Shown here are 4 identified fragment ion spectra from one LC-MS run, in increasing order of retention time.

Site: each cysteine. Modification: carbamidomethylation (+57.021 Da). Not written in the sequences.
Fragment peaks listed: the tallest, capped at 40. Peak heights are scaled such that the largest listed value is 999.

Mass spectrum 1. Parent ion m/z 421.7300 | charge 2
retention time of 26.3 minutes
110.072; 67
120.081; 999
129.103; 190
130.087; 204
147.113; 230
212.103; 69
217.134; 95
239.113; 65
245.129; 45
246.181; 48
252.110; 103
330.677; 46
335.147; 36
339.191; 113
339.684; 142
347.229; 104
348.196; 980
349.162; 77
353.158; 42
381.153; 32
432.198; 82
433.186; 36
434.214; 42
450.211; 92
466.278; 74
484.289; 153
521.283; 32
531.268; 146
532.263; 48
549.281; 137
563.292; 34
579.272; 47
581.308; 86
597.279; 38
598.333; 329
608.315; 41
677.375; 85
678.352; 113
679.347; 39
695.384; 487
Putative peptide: FPNHTVK
Assignment confidence: near certain
Elemental formula: C39H59N11O10
Matched intensity: 90%
Backbone bonds with an ion: 6 of 6
Observed mass: 841.445 Da
Order taken from the database: none
Matched peaks:
110.072	immonium H
120.081	immonium F
129.103	y1-H2O+
130.087	y1-NH3+
147.113	y1+
212.103	int PN
217.134	a2+
239.113	int HT
245.129	b2+
246.181	y2+
252.110	int NH
335.147	int NHT-H2O
339.191	y6-H2O++
339.684	y6-NH3++
347.229	y3+
348.196	y6++
349.162	int PNH
353.158	int NHT
450.211	int PNHT
466.278	y4-H2O+
484.289	y4+
549.281	int PNHTV
579.272	b5-H2O+
581.308	y5-NH3+
597.279	b5+
598.333	y5+
677.375	y6-H2O+
678.352	y6-NH3+
695.384	y6+

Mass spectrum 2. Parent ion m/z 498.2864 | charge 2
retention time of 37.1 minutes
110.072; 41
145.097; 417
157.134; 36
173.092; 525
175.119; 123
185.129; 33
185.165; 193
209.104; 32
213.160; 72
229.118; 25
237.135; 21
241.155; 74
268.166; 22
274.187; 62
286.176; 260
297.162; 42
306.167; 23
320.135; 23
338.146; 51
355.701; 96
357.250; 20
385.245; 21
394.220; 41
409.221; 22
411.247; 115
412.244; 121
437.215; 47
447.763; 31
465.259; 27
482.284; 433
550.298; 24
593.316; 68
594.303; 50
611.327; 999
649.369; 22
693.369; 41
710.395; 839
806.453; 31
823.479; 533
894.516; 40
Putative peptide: TALVEAHVR
Assignment confidence: near certain
Elemental formula: C43H74N14O13
Matched intensity: 98%
Backbone bonds with an ion: 8 of 8
Observed mass: 994.558 Da
Order taken from the database: none
Matched peaks:
110.072	immonium H
145.097	a2+
157.134	int AL-CO
173.092	b2+
175.119	y1+
185.129	int AL
185.165	int LV-CO
209.104	int AH
213.160	int LV
229.118	int VE
237.135	int HV
268.166	b3-H2O+
274.187	y2+
286.176	b3+
297.162	y5-H2O++
306.167	y5++
320.135	int EAH-H2O
338.146	int EAH
355.701	y6++
357.250	a4+
385.245	b4+
394.220	y3-NH3+
411.247	y3+
412.244	y7++
437.215	int VEAH
447.763	y8++
465.259	y4-NH3+
482.284	y4+
593.316	y5-H2O+
594.303	y5-NH3+
611.327	y5+
693.369	y6-NH3+
710.395	y6+
806.453	y7-NH3+
823.479	y7+
894.516	y8+

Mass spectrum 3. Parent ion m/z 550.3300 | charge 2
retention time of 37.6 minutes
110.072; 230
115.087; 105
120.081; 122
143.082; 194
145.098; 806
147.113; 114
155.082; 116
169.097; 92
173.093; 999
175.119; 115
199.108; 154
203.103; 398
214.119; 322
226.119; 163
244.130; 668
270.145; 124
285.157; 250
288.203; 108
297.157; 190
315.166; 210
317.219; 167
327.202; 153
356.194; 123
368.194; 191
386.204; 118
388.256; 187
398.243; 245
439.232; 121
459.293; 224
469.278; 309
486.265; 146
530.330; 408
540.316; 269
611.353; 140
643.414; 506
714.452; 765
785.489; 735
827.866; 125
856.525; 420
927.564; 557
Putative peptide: TAAAAALAAAAVK
Assignment confidence: near certain
Elemental formula: C48H86N14O15
Matched intensity: 76%
Backbone bonds with an ion: 10 of 12
Observed mass: 1098.645 Da
Order taken from the database: T1-A2, A11-V12
Matched peaks:
115.087	int AA-CO
143.082	int AA
145.098	a2+
147.113	y1+
155.082	b2-H2O+
173.093	b2+
214.119	int AAA
226.119	b3-H2O+
244.130	b3+
285.157	int AAAA
297.157	b4-H2O+
315.166	b4+
317.219	y3+
327.202	int AAAL
368.194	b5-H2O+
386.204	b5+
388.256	y4+
439.232	b6-H2O+
459.293	y5+
530.330	y6+
643.414	y7+
714.452	y8+
785.489	y9+
856.525	y10+
927.564	y11+

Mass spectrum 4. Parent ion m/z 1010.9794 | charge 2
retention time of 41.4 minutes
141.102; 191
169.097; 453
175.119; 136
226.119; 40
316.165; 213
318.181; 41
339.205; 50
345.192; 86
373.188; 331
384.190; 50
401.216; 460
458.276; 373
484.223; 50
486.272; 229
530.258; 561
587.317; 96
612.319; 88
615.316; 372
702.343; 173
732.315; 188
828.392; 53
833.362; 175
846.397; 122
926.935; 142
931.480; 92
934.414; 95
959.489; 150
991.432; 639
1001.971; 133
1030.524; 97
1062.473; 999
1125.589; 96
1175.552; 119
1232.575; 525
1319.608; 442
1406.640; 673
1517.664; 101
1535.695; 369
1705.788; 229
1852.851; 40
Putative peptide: PAFGLESSGIAGTTSDEPER
Assignment confidence: near certain
Elemental formula: C85H133N23O34
Matched intensity: 96%
Backbone bonds with an ion: 16 of 19
Observed mass: 2019.944 Da
Order taken from the database: P1-A2, S15-D16, P18-E19
Matched peaks:
141.102	a2+
169.097	b2+
175.119	y1+
316.165	b3+
318.181	int FGL
345.192	a4+
373.188	b4+
384.190	y3-NH3+
401.216	y3+
458.276	a5+
486.272	b5+
530.258	y4+
587.317	a6+
615.316	b6+
702.343	b7+
732.315	y6+
828.392	b9-H2O+
833.362	y7+
846.397	b9+
926.935	y18++
934.414	y8+
959.489	b10+
991.432	y9+
1001.971	precursor-H2O++
1030.524	b11+
1062.473	y10+
1175.552	y11+
1232.575	y12+
1319.608	y13+
1406.640	y14+
1517.664	y15-H2O+
1535.695	y15+
1705.788	y17+
1852.851	y18+

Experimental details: The sample material stems from Homo sapiens. Fragmentation mode: HCD.